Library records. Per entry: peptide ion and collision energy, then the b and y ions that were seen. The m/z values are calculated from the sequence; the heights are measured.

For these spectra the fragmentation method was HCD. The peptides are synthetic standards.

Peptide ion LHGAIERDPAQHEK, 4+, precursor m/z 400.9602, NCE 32
147.113 <21> (y1)
207.111 <16> (y3²⁺)
251.150 <100> (b2)
276.155 <30> (y2)
298.159 <4> (b8³⁺)
308.172 <13> (b3)
327.502 <2> (y8³⁺)
355.185 <58> (y6²⁺)
379.209 <20> (b4)
408.211 <5> (y10³⁺)
413.214 <54> (y3)
446.735 <58> (b8²⁺)
450.897 <1> (y12³⁺)
485.576 <1> (b13³⁺)
490.749 <8> (y8²⁺)
492.293 <3> (b5)
495.262 <13> (b9²⁺)
496.583 <18> (y13³⁺)
530.780 <9> (b10²⁺)
541.273 <17> (y4)
555.270 <40> (y9²⁺)
594.810 <3> (b11²⁺)
611.812 <44> (y10²⁺)
612.310 <58> (y5)
647.331 <4> (y11²⁺)
675.842 <13> (y12²⁺)
709.363 <17> (y6)
824.390 <2> (y7)
892.464 <3> (b8)
1060.553 <2> (b10)

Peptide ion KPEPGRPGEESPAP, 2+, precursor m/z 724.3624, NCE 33
116.071 <81> (y1)
226.155 <35> (b2)
284.160 <32> (y3)
547.267 <28> (y11²⁺)
582.786 <36> (b11²⁺)
660.315 <25> (y13²⁺)
666.831 <100> (b13²⁺)
1093.527 <97> (y11)
1164.564 <38> (b11)
1319.623 <44> (y13)
1332.654 <28> (b13)

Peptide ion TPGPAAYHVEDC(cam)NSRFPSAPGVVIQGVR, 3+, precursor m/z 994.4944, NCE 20
175.119 <16> (y1)
199.108 <17> (b2)
495.256 <23> (b6)
658.320 <27> (b7)
795.378 <14> (b8)
828.365 <9> (b15²⁺)
894.447 <17> (b9)
901.899 <26> (b16²⁺)
922.483 <100> (y17²⁺)
924.562 <21> (y9)
1023.489 <12> (b10)
1044.518 <43> (y19²⁺)
1094.052 <25> (y20²⁺)
1138.516 <30> (b11)
1162.582 <41> (y21²⁺)
1179.684 <23> (y12)
1244.114 <26> (y22²⁺)
1279.632 <9> (y23²⁺)
1392.188 <22> (y26²⁺)

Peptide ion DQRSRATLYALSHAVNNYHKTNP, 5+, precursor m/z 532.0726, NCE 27
116.071 <100> (y1)
230.114 <2> (y2)
298.661 <2> (y5²⁺)
380.193 <4> (y6²⁺)
432.214 <13> (y11³⁺)
437.214 <2> (y7²⁺)
459.256 <4> (y4)
461.225 <7> (y12³⁺)
464.752 <5> (b8²⁺)
494.236 <2> (y8²⁺)
498.920 <2> (y13³⁺)
500.595 <23> (b13³⁺)
524.274 <32> (b14³⁺)
543.770 <9> (y9²⁺)
546.283 <8> (b9²⁺)
557.297 <14> (b15³⁺)
576.953 <3> (y15³⁺)
579.289 <18> (y10²⁺)
581.802 <34> (b10²⁺)
595.311 <26> (b16³⁺)
596.315 <21> (y5)
633.326 <45> (b17³⁺)
638.344 <22> (b11²⁺)
647.818 <9> (y11²⁺)
648.331 <5> (y17³⁺)
681.860 <37> (b12²⁺)
687.680 <9> (b18³⁺)
691.334 <7> (y12²⁺)
724.043 <5> (y19³⁺)
733.367 <5> (b19³⁺)
750.389 <7> (b13²⁺)
759.378 <3> (y6)
776.065 <3> (b20³⁺)
1031.017 <3> (b18²⁺)

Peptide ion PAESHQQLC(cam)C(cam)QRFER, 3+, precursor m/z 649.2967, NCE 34
169.097 <52> (b2)
175.119 <56> (y1)
298.140 <16> (b3)
389.678 <6> (b7²⁺)
528.229 <8> (y7²⁺)
584.771 <9> (y8²⁺)
648.800 <24> (y9²⁺)
712.830 <84> (y10²⁺)
781.359 <47> (y11²⁺)
824.875 <100> (y12²⁺)
889.396 <80> (y13²⁺)
924.915 <66> (y14²⁺)

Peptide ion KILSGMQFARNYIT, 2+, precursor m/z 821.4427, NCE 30
120.066 <8> (y1)
233.150 <6> (y2)
242.186 <27> (b2)
355.270 <29> (b3)
442.302 <8> (b4)
453.249 <1> (b8²⁺)
499.324 <6> (b5)
566.818 <5> (b10²⁺)
623.840 <18> (b11²⁺)
630.364 <9> (b6)
666.357 <14> (y5)
705.372 <87> (b12²⁺)
737.394 <21> (y6)
761.914 <77> (b13²⁺)
884.462 <25> (y7)
905.491 <4> (b8)
976.528 <5> (b9)
1012.521 <23> (y8)
1132.630 <4> (b10)
1143.562 <15> (y9)
1200.583 <42> (y10)
1246.672 <3> (b11)
1287.615 <85> (y11)
1400.699 <100> (y12)
1409.736 <4> (b12)
1513.783 <22> (y13)

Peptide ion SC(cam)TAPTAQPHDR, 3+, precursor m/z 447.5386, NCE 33
175.119 <15> (y1)
214.106 <1> (y3²⁺)
248.070 <27> (b2)
262.632 <10> (y4²⁺)
290.146 <5> (y2)
326.662 <1> (y5²⁺)
349.118 <7> (b3)
362.180 <4> (y6²⁺)
412.704 <9> (y7²⁺)
420.155 <3> (b4)
427.205 <7> (y3)
461.230 <100> (y8²⁺)
496.749 <11> (y9²⁺)
524.258 <96> (y4)
547.273 <1> (y10²⁺)
618.255 <1> (b6)
652.316 <13> (y5)
689.292 <1> (b7)
723.353 <32> (y6)
824.401 <28> (y7)
921.454 <17> (y8)
992.491 <1> (y9)

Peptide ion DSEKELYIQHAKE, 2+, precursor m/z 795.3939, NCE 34
148.060 <5> (y1)
203.066 <22> (b2)
276.155 <100> (y2)
332.109 <12> (b3)
347.193 <47> (y3)
460.204 <19> (b4)
484.251 <89> (y4)
501.274 <4> (y8²⁺)
589.246 <71> (b5)
612.310 <31> (y5)
622.301 <16> (b10²⁺)
629.843 <19> (y10²⁺)
657.820 <8> (b11²⁺)
694.364 <3> (y11²⁺)
702.330 <34> (b6)
721.867 <12> (b12²⁺)
725.394 <36> (y6)
737.880 <10> (y12²⁺)
865.394 <26> (b7)
888.457 <46> (y7)
978.478 <14> (b8)
1001.541 <42> (y8)
1106.536 <13> (b9)
1130.584 <35> (y9)
1243.595 <6> (b10)
1258.679 <10> (y10)
1314.632 <4> (b11)

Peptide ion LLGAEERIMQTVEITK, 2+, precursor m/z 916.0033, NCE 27
147.113 <62> (y1)
248.160 <75> (y2)
361.245 <57> (y3)
490.287 <42> (y4)
621.829 <48> (b11²⁺)
735.885 <88> (b13²⁺)
842.951 <28> (b15²⁺)
882.504 <27> (b8)
1013.545 <32> (b9)
1242.651 <23> (b11)
1341.719 <40> (b12)
1470.762 <100> (b13)
1583.846 <48> (b14)

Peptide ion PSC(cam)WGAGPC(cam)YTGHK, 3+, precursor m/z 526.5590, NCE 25
147.113 <15> (y1)
185.092 <17> (b2)
284.172 <4> (y2)
303.156 <3> (y5²⁺)
341.193 <9> (y3)
345.123 <12> (b3)
431.697 <100> (y7²⁺)
442.241 <17> (y4)
460.208 <86> (y8²⁺)
495.727 <13> (y9²⁺)
524.237 <26> (y10²⁺)
531.202 <9> (b4)
588.224 <18> (b5)
605.304 <38> (y5)
617.277 <19> (y11²⁺)
659.261 <20> (b6)
697.292 <16> (y12²⁺)
716.282 <30> (b7)
740.808 <33> (y13²⁺)
765.335 <22> (y6)
862.388 <20> (y7)
919.409 <13> (y8)
973.365 <3> (b9)
990.446 <3> (y9)
1047.468 <6> (y10)

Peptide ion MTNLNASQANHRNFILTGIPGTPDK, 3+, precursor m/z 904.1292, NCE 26
147.113 <20> (y1)
233.095 <8> (b2)
347.138 <44> (b3)
359.193 <62> (y3)
460.222 <16> (b4)
574.265 <14> (b5)
614.314 <100> (y6)
784.420 <21> (y8)
800.376 <15> (b14²⁺)
856.918 <48> (b15²⁺)
913.460 <21> (b16²⁺)
925.997 <35> (y17²⁺)
963.984 <15> (b17²⁺)
990.026 <15> (y18²⁺)
992.495 <45> (b18²⁺)
998.552 <29> (y10)
1033.542 <43> (y19²⁺)
1049.036 <65> (b19²⁺)
1069.061 <31> (y20²⁺)
1126.074 <82> (b21²⁺)
1126.083 <82> (y21²⁺)
1176.598 <24> (b22²⁺)
1239.646 <19> (y23²⁺)

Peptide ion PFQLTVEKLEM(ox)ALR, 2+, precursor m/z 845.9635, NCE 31
175.119 <22> (y1)
245.128 <28> (b2)
288.203 <5> (y2)
359.240 <3> (y3)
373.187 <100> (b3)
486.271 <30> (b4)
506.276 <7> (y4)
587.319 <13> (b5)
603.332 <4> (y10²⁺)
659.874 <8> (y11²⁺)
686.387 <5> (b6)
723.903 <35> (y12²⁺)
748.402 <24> (y6)
797.437 <30> (y13²⁺)
815.430 <11> (b7)
876.497 <22> (y7)
943.525 <6> (b8)
1005.540 <41> (y8)
1056.609 <3> (b9)
1104.608 <29> (y9)
1205.656 <47> (y10)
1318.740 <23> (y11)
1446.798 <5> (y12)

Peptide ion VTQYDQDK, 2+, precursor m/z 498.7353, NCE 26
147.113 <11> (y1)
201.123 <56> (b2)
398.677 <19> (y6²⁺)
449.201 <43> (y7²⁺)
492.245 <10> (b4)
505.225 <22> (y4)
668.289 <81> (y5)
796.347 <100> (y6)
897.395 <60> (y7)

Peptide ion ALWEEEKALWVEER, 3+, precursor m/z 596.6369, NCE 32
175.119 <28> (y1)
185.128 <42> (b2)
217.106 <1> (y3²⁺)
266.640 <5> (y4²⁺)
304.162 <53> (y2)
359.680 <6> (y5²⁺)
371.208 <10> (b3)
433.204 <60> (y3)
443.719 <2> (b7²⁺)
479.237 <1> (b8²⁺)
500.250 <5> (b4)
515.788 <16> (y8²⁺)
532.273 <92> (y4)
580.309 <12> (y9²⁺)
628.819 <1> (b10²⁺)
629.293 <3> (b5)
644.830 <21> (y10²⁺)
709.352 <48> (y11²⁺)
718.352 <100> (y5)
758.336 <5> (b6)
802.391 <58> (y12²⁺)
831.436 <44> (y6)
858.933 <2> (y13²⁺)
886.430 <10> (b7)
902.473 <56> (y7)
957.468 <12> (b8)
1030.568 <15> (y8)
1070.552 <6> (b9)
1159.611 <9> (y9)
1256.631 <1> (b10)
1288.653 <9> (y10)
1417.696 <3> (y11)